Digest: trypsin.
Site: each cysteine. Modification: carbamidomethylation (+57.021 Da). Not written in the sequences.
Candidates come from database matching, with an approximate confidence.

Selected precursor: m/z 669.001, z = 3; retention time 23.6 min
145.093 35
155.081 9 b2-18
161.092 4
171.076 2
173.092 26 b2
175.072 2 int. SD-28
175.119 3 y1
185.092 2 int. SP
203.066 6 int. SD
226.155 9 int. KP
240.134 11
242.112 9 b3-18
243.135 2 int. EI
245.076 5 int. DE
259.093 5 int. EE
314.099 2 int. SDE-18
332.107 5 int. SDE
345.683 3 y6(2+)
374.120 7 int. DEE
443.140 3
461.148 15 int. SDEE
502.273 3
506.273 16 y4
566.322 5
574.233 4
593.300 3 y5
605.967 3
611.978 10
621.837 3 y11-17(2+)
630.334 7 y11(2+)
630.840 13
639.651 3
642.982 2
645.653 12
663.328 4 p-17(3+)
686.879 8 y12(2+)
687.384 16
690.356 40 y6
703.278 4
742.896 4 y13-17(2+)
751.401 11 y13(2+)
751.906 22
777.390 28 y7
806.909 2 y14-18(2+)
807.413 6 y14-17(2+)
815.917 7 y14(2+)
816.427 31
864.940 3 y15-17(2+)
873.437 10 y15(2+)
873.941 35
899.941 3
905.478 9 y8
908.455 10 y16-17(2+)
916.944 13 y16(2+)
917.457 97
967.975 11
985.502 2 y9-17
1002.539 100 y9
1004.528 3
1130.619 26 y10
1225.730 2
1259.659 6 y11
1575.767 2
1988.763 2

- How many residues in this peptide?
  It contains 18 residues.

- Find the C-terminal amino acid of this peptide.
  Arginine (R)

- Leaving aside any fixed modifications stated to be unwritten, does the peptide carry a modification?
  No modification to report.

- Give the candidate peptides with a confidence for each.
  - ATSDEEIEKPKSPSPFSR (0.99)

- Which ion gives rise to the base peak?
  The identity of the m/z 1002.539 peak is y9: the last 9 residues (PKSPSPFSR), charge 1+.

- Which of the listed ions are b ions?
  b2.

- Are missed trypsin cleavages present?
  The count is 1, after K11.